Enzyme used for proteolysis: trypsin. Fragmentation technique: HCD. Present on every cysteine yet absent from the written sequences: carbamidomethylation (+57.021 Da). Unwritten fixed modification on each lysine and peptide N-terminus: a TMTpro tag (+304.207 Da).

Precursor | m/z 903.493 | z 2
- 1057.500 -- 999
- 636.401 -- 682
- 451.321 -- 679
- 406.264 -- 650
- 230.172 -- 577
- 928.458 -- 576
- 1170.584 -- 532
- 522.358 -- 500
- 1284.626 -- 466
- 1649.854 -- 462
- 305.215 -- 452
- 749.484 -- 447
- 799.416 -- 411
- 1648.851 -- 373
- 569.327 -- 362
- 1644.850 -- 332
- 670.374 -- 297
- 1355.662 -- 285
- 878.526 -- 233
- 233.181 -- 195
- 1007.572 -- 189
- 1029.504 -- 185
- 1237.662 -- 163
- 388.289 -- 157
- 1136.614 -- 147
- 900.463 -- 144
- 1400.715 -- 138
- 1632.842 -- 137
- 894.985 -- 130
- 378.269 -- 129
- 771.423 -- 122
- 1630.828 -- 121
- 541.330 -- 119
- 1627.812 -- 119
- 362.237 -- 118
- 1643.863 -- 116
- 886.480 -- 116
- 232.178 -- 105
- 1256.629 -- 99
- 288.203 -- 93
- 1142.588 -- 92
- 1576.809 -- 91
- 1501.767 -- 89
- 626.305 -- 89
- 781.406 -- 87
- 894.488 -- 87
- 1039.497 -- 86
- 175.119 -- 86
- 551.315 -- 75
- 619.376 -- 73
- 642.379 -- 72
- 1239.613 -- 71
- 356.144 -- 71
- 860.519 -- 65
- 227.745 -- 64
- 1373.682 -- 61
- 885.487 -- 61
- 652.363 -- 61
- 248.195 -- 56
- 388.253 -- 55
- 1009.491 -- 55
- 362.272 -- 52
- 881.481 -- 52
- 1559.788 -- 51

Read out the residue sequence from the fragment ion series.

Precursor: m/z 903.493; charge: 2+; neutral mass: 1804.971 Da.

y ladder, starting at 19.018 for water plus a proton, read from the C-terminus:
y1 451.321: +432.303 = K(+304.21)
y2 522.358: +71.037 = A
y3 636.401: +114.043 = N
y4 749.484: +113.083 = L/I
y5 878.526: +129.042 = E
y6 1007.572: +129.046 = E
y7 1136.614: +129.042 = E
y8 1237.662: +101.048 = T
y9 1400.715: +163.053 = Y
From the final y ion to the full peptide (MH+): 405.26 = T with the terminal +304.21

b-ion ladder, read starting at the N-terminus, from a single proton (1.007):
b1 406.264: +405.257 = T with the terminal +304.21
b2 569.327: +163.063 = Y
b3 670.374: +101.047 = T
b4 799.416: +129.042 = E
b5 928.458: +129.042 = E
b6 1057.500: +129.042 = E
b7 1170.584: +113.084 = L/I
b8 1284.626: +114.042 = N
b9 1355.662: +71.036 = A
Interval from the last b ion to the full peptide (MH+ less H2O): 432.31 = K(+304.21)

The sequence assigned to this spectrum is TYTEEELNAK, and its computed mass is 1804.970 Da. The masses do not tell L from I, so that choice is not read from the ladders.

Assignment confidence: 99%
Peak annotations: {"b6": 1057.500, "y3": 636.401, "y1": 451.321, "b1": 406.264, "b5": 928.458, "b7": 1170.584, "y2": 522.358, "b8": 1284.626, "tag ion": 305.215, "y4": 749.484, "b4": 799.416, "b2": 569.327, "b3": 670.374, "b9": 1355.662, "y5": 878.526, "y6": 1007.572, "a6": 1029.504, "y8": 1237.662, "y7": 1136.614, "a5": 900.463, "y9": 1400.715, "prec-NH3^2+": 894.985, "a1": 378.269, "a4": 771.423, "a2": 541.330, "a8": 1256.629, "a7": 1142.588, "b4-H2O": 781.406, "prec-H2O^2+": 894.488, "b6-H2O": 1039.497, "b2-H2O": 551.315, "y3-NH3": 619.376, "a3": 642.379, "y5-H2O": 860.519, "b3-H2O": 652.363}